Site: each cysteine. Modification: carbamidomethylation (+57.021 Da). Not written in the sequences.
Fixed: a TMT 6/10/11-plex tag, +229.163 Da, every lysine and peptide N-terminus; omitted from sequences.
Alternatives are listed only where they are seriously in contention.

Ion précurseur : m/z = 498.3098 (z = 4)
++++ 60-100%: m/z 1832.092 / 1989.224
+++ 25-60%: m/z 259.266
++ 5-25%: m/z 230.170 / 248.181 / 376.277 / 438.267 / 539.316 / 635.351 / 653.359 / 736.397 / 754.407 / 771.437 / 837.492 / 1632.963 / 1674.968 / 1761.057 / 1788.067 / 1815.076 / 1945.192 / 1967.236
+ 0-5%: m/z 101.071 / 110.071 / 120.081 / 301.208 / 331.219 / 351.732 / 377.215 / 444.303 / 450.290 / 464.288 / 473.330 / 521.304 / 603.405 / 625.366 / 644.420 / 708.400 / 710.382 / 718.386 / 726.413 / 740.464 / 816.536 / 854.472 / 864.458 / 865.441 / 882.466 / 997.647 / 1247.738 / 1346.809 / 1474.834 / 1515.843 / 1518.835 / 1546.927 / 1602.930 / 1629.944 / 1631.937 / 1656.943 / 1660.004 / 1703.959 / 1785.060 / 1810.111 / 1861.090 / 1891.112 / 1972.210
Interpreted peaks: 376.28 is y1+ +K, 997.65 is y4+ +TYK, 1247.74 is y6+ +VE(na), 1346.81 is y7+ +V, 1546.93 is y9+ +TV, 1660.00 is y10+ +I, 331.22 is b1+ +T, 444.30 is b2+ +I, 644.42 is b4+ +TV, 230.17 is tag ion
Candidate: TITVVVETYKK + a sodium ion in place of a proton (+21.982 Da) (site open) (confidence 0.40); else another sequence or form (confidence 0.60)
Neutral mass: 1989.210 Da

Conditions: Sampled organism(s): Bacillus subtilis PY79. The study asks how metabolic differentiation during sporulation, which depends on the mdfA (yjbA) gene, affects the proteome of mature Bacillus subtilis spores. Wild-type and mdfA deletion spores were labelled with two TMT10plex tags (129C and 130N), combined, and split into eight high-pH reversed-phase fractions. Recorded for this sample: strain: PY79; material: mature spores; extract: high pH reversed-phase peptide fraction; fraction: 6. Enzymatic digestion was performed using trypsin. Run on Orbitrap Fusion.